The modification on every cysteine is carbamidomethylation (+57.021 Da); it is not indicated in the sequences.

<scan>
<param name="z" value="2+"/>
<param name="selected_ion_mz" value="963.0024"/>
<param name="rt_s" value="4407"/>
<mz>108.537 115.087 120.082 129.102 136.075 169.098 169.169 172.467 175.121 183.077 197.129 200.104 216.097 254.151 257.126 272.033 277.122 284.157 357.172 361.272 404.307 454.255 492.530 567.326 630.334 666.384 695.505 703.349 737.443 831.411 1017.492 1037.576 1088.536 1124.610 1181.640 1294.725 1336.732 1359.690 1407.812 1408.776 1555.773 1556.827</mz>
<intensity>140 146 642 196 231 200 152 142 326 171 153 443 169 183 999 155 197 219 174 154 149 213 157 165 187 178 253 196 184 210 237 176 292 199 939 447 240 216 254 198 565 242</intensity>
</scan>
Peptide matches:
#1 AQGLPVSAIAWGAWGEVGR (prob. 99%)
Mods: none
Formula: C88H133N25O24
Calculated monoisotopic mass: 1923.9955 Da
Share of listed intensity explained: 28%
Cleavages seen: 8 of 18
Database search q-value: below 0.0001
Assignments: 175.121 (y1); 183.077 (b2-NH3); 200.104 (b2); 257.126 (b3); 703.349 (y6); 831.411 (y8); 1017.492 (y9); 1088.536 (y10); 1359.690 (y13)

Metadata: The material is from Mycobacterium tuberculosis. Cells grown statically in Middlebrook 7H9 with OADC, bead-beating lysis, SDS/DTT, 1D SDS-PAGE, in-gel trypsin digestion (fractionated or total load), C18 cleanup; nano-LC C18 with Q Exactive HF, data-dependent top-25 HCD. Proteins were subjected to digestion with trypsin.